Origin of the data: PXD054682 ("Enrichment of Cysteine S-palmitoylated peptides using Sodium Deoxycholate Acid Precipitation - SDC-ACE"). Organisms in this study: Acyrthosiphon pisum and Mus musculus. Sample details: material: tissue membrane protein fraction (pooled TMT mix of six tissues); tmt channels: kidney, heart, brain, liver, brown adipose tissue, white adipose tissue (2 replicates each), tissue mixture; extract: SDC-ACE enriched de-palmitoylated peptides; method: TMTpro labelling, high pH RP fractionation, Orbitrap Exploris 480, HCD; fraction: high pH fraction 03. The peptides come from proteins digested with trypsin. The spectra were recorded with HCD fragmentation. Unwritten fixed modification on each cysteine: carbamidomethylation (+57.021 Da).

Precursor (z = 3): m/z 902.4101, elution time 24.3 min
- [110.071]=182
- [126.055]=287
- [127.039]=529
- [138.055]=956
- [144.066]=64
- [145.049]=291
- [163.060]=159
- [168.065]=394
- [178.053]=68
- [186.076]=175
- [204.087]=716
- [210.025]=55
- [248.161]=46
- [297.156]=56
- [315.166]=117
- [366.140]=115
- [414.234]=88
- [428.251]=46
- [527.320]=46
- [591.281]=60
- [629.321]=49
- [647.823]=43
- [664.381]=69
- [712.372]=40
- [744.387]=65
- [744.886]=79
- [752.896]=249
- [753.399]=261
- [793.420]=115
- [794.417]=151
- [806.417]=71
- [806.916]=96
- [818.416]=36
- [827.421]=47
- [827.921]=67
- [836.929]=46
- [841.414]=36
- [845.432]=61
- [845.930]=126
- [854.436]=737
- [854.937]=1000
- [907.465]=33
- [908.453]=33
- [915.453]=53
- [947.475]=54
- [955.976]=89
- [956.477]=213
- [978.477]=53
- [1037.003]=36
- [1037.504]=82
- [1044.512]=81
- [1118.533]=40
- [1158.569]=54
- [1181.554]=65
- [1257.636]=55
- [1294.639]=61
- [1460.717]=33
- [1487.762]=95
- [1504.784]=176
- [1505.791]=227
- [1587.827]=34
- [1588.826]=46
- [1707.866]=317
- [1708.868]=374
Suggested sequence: VSQVLHEGGHNVTK with an N-glycan of about 1200 Da, composition not settled (0.90)
Measured neutral mass: 2704.208 Da
Peaks accounted for:
110.071 → imm. H
138.055 → HexNAc fragment
144.066 → HexNAc fragment
168.065 → HexNAc-2H2O
186.076 → HexNAc-H2O
204.087 → HexNAc
248.161 → y2+
297.156 → b3-H2O+
315.166 → b3+
366.140 → HexHexNAc
414.234 → b4+
428.251 → SQVL internal
527.320 → b5+
629.321 → b12++
664.381 → b6+
712.372 → y7+
752.896 → Y0++
753.399 → Y0++ isotope
793.420 → b7+
841.414 → y8+
854.436 → Y1++
854.937 → Y1++ isotope
907.465 → b9+
955.976 → Y2++
978.477 → y9+
1037.003 → Y3++
1037.504 → Y3++ isotope
1044.512 → b10+
1158.569 → b11+
1257.636 → b12+
1504.784 → Y0+
1505.791 → Y0+ isotope
1707.866 → Y1+
1708.868 → Y1+ isotope